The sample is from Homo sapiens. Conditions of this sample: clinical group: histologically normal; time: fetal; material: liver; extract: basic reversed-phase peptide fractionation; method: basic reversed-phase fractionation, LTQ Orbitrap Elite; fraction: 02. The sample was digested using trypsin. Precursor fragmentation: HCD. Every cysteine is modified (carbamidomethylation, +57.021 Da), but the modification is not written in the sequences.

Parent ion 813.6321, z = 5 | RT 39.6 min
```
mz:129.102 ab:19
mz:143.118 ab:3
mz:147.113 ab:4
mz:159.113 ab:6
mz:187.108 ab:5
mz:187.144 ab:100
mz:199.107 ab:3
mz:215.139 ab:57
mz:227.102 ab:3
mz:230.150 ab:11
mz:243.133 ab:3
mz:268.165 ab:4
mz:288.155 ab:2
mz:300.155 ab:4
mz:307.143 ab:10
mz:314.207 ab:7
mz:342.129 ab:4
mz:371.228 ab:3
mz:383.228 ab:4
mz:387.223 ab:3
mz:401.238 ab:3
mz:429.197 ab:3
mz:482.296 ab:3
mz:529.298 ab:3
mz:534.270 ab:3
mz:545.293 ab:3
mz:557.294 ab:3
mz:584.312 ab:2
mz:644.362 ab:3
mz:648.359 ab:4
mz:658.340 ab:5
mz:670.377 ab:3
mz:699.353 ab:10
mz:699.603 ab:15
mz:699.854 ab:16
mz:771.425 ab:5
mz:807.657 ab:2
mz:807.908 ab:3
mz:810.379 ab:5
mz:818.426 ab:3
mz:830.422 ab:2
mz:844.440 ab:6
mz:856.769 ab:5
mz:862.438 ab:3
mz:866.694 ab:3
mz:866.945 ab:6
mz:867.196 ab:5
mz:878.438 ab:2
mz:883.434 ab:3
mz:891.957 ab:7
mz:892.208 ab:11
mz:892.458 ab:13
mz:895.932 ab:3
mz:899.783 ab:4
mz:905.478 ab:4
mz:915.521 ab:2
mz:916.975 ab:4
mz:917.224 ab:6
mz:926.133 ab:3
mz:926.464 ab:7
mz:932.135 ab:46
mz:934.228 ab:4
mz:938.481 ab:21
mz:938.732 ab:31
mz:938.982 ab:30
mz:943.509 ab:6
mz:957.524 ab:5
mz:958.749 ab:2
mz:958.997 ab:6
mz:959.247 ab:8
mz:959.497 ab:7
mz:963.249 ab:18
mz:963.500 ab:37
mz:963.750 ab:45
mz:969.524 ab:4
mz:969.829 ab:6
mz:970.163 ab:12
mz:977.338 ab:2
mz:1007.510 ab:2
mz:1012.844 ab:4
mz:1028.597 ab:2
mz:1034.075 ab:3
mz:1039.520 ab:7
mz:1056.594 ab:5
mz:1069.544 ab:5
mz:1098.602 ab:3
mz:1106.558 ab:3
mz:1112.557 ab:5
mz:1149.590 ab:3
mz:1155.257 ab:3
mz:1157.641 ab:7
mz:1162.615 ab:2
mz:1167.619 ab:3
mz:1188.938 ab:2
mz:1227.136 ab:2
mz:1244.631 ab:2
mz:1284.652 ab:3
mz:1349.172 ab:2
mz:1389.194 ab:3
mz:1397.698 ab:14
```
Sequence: TLVSVTKEGLELPEDEEEKKKQEEKKTKFENLCK, 99%
Chemical formula: C176H295N45O62S
Mass error: +5.1 ppm
Explained intensity: 54%
Species: Homo sapiens
Residues whose order the peaks leave open: T1-L2, E17-K19, K21-E24, F29-E30, N31-L32
Annotated peaks:
| m/z | ion |
|---|---|
| 129.10 | y1-H2O |
| 147.11 | y1 |
| 159.11 | internal-VS-CO |
| 187.11 | internal-VS |
| 187.14 | a2 |
| 199.11 | internal-PE-CO |
| 215.14 | b2 |
| 227.10 | internal-PE |
| 230.15 | internal-TK |
| 243.13 | internal-LE |
| 288.16 | internal-SVT |
| 300.16 | internal-EGL |
| 307.14 | y2 |
| 314.21 | b3 |
| 342.13 | internal-PED |
| 383.23 | b4-H2O |
| 387.22 | internal-VSVT |
| 401.24 | b4 |
| 429.20 | internal-EGLE |
| 482.30 | b5-H2O |
| 534.27 | y4 |
| 584.31 | y9 2+ |
| 648.36 | y10 2+ |
| 810.38 | y6 |
| 818.43 | y19 3+ |
| 856.77 | y20 3+ |
| 862.44 | b16-NH3 2+ |
| 899.78 | y21 3+ |
| 905.48 | y14 2+ |
| 915.52 | b9 |
| 926.46 | b17-H2O 2+ |
| 932.14 | y22 3+ |
| 938.48 | y7 |
| 969.52 | y15 2+ |
| 969.83 | y23 3+ |
| 970.16 | y23 3+ isotope |
| 1012.84 | y24 3+ |
| 1028.60 | b10 |
| 1039.52 | y8 |
| 1069.54 | y26 3+ |
| 1112.56 | y27 3+ |
| 1155.26 | y28 3+ |
| 1157.64 | b11 |
| 1162.62 | y18 2+ |
| 1167.62 | y9 |
| 1188.94 | y29 3+ |
| 1227.14 | y19 2+ |
| 1284.65 | y20 2+ |
| 1349.17 | y21 2+ |
| 1389.19 | y22-NH3 2+ |
| 1397.70 | y22 2+ |